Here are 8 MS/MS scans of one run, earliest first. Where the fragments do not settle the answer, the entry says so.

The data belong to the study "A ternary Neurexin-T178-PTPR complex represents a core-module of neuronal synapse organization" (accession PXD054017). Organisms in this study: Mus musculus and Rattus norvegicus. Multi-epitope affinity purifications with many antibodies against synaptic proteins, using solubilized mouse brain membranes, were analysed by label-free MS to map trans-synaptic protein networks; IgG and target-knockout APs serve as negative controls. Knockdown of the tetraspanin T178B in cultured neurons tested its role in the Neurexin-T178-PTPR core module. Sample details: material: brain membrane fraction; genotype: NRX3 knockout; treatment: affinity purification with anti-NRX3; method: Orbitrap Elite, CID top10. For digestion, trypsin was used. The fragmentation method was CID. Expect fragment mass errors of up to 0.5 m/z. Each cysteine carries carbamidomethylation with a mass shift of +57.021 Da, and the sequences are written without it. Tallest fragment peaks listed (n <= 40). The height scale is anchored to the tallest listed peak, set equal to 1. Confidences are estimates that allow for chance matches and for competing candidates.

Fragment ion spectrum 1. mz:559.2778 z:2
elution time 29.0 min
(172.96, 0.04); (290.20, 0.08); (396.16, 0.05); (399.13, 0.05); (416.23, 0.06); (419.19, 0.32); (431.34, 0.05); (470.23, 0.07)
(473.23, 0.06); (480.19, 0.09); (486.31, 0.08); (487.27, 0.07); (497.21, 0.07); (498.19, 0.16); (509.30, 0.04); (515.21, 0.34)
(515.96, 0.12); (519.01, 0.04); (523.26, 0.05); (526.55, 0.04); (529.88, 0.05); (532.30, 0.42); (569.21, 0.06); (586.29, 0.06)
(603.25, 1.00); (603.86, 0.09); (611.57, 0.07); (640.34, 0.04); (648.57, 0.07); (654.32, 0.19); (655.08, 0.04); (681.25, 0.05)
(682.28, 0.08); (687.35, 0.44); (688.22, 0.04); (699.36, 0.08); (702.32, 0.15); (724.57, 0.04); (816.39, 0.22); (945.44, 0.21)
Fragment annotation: y2+ +S(+27.99)R = 290.20 | y3+ +E = 419.19 | y4+ +I = 532.30 | y5+ +A = 603.25 | y6+ +V = 702.32 | y7+ +N = 816.39 | y8+ +E = 945.44 | y8++ = 473.23 | b2+ +TA = 172.96 | b4+ +EN = 416.23 | b5+ +V = 515.21 | b7+ +AI = 699.36 | b4-NH3+ = 399.13 | b5-H2O+ = 497.21 | b5-NH3+ = 498.19 | b6-NH3+ = 569.21 | b7-H2O+ = 681.25 | b7-NH3+ = 682.28
Peptide: TAENVAIES(+27.99)R (prob. 85%)

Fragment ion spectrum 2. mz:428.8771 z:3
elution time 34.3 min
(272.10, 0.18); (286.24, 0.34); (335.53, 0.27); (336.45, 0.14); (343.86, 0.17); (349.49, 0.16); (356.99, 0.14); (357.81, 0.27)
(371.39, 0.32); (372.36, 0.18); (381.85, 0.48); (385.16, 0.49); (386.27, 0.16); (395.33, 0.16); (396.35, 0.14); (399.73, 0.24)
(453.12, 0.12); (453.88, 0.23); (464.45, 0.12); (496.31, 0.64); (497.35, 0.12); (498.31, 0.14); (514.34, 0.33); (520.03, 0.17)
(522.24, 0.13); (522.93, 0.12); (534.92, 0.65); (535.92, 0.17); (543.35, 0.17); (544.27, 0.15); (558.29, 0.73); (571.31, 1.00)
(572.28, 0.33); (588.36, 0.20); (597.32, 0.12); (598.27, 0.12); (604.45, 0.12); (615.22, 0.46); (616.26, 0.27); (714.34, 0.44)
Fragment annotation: y2+ +PR = 272.10 | y3+ +L = 385.16 | y4+ +E = 514.34 | y5+ +G = 571.31 | y5++ = 286.24 | y7++ +AV = 371.39 | y9++ +GE = 464.45 | b7+ = 615.22 | b8+ +V = 714.34 | b8++ = 357.81 | y5+ 13C = 572.28
Peptide: GGS(+27.99)QGEAVGELPR (prob. 50%); (+27.99)-GGSQGEAVGELPR (prob. 35%)

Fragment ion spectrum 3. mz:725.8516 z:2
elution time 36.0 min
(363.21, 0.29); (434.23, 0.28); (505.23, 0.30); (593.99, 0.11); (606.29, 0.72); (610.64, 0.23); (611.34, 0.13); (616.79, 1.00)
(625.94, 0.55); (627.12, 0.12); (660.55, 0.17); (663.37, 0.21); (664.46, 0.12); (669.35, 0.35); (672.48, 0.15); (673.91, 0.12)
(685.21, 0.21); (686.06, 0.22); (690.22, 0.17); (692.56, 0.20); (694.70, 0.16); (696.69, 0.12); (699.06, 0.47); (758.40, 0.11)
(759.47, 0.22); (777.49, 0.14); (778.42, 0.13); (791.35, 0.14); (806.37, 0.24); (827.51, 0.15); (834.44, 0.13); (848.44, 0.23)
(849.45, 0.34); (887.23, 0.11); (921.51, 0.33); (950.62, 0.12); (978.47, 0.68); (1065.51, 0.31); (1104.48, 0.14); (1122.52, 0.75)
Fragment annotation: y3+ +GMR = 363.21 | y4+ +A = 434.23 | y5+ +A = 505.23 | y6+ +T = 606.29 | y8+ +SI = 806.37 | y9+ +S(+27.99) = 921.51 | y10+ +G = 978.47 | y11+ +S = 1065.51 | y12+ +G = 1122.52 | y13++ +Q = 625.94 | y14++ +S = 669.35 | y12-H2O+ = 1104.48
Peptide: LSQGSGS(+27.99)SITAAGMR (prob. 65%); LSQGSGSS(+27.99)ITAAGMR (prob. 20%)

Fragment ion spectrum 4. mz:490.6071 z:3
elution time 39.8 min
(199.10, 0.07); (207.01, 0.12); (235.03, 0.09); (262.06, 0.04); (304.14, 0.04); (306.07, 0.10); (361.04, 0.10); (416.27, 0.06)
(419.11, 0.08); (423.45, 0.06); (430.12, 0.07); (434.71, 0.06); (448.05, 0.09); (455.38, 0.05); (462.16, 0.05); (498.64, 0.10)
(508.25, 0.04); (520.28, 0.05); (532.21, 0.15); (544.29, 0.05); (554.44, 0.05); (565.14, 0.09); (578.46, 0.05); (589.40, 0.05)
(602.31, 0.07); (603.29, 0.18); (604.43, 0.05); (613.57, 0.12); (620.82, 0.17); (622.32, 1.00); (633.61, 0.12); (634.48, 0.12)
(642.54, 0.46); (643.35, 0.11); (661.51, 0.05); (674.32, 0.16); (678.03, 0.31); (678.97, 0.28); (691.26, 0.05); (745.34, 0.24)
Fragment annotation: no ion series assigned
Peptide: unknown

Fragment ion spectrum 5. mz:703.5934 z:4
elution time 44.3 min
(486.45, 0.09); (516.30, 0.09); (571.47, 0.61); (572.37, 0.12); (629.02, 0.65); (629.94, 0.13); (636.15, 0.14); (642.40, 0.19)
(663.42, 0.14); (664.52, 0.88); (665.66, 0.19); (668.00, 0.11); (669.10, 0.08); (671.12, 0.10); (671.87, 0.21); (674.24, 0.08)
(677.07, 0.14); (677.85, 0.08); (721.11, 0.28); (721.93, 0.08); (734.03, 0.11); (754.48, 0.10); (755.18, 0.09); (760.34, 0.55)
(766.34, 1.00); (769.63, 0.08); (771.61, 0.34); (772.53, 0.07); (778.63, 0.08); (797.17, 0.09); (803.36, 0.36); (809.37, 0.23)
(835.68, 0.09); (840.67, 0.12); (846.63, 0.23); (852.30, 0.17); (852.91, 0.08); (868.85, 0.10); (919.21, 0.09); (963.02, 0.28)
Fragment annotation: y11++ = 571.47 | y12++ +N(+0.98) = 629.02 | y13++ +A = 664.52 | y14++ +L = 721.11 | y15++ +T = 771.61 | y23+++ = 766.34 | y25+++ +EE = 852.30 | b5+ = 516.30 | b16++ = 778.63 | b15-H2O++ or y22+++ = 734.03 | y16++ or b17++ = 835.68
Peptide: SGLEEPGKDGDGQTLAN(+0.98)GLGPVGESNRR (prob. 85%); SGLEEPGKDGDGQTLANGLGPVGESN(+0.98)RR (prob. 5%)

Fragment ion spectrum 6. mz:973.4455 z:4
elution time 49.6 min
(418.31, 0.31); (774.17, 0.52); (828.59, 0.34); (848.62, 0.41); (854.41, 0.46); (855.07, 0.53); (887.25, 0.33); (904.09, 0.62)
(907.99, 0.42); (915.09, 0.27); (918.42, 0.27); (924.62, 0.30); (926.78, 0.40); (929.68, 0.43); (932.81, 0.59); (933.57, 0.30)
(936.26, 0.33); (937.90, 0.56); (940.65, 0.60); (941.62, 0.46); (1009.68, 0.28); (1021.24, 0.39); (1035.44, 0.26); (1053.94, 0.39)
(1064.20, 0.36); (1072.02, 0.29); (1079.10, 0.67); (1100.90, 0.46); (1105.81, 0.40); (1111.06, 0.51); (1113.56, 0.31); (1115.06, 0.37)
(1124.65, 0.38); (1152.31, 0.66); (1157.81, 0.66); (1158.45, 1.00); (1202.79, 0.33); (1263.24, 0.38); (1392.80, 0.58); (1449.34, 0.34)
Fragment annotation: no ion series assigned
Peptide: not identified

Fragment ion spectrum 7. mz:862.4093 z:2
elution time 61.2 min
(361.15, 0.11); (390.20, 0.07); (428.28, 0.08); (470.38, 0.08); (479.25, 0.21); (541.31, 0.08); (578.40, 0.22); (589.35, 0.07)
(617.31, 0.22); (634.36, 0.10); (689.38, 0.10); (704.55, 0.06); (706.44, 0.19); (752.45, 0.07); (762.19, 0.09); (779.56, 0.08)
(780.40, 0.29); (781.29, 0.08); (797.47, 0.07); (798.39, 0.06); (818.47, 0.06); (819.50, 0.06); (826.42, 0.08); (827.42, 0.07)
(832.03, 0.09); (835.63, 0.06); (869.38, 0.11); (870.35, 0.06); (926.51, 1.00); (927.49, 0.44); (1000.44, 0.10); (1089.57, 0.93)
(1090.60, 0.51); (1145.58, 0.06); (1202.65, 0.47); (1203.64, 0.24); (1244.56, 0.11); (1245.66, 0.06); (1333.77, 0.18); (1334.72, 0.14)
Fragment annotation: y4+ = 479.25 | y5+ +V = 578.40 | y6+ +Q = 706.44 | y7+ +Y = 869.38 | y8+ +G = 926.51 | y9+ +Y = 1089.57 | y10+ +L = 1202.65 | y11+ +M = 1333.77 | b7+ = 798.39 | y6-NH3+ = 689.38 | b6-H2O+ = 617.31 | b7-H2O+ = 780.40 | b9-H2O+ = 1000.44 | y7+ 13C = 870.35 | y8+ 13C = 927.49 | y9+ 13C = 1090.60 | y10+ 13C = 1203.64 | y11+ 13C = 1334.72
Peptide: FGN(+0.98)AMLYGYQVGQFK (prob. 55%); FGNAMLYGYQVGQFK with an M+1 precursor (prob. 20%); FGNAMLYGYQ(+0.98)VGQFK (prob. 5%)

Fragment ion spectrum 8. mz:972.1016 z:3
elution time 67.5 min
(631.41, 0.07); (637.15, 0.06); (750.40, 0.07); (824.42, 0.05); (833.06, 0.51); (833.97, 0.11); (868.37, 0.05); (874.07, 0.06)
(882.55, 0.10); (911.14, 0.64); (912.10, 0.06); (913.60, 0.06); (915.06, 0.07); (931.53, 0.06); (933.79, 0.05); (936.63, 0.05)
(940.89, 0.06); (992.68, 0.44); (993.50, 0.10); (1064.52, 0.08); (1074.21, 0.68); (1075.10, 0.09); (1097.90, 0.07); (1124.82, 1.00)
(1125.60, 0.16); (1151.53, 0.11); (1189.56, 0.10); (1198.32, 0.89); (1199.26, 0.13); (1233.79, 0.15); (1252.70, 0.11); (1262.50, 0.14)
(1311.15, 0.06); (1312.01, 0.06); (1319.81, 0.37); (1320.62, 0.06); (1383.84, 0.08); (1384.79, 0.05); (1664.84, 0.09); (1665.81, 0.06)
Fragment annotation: y5+ = 631.41 | y8+ +CSD = 993.50 | y9+ +A = 1064.52 | y11+ +TS = 1252.70 | y15+ = 1664.84 | y15++ = 833.06 | y17++ +GV = 911.14 | y18++ +Y = 992.68 | y19++ +Y = 1074.21 | y20++ +T = 1124.82 | y21++ +F = 1198.32 | y22++ +A = 1233.79 | y23++ +G = 1262.50 | y24++ +N(+0.98) = 1319.81 | b8+ = 931.53 | y16++ or b16++ = 882.55 | y10+ or b10+ = 1151.53 | y12+ or y25++ = 1383.84 | y15+ 13C = 1665.81
Peptide: FEN(+0.98)GAFTYYGVPAIMTSACSDNDVRK (prob. 65%)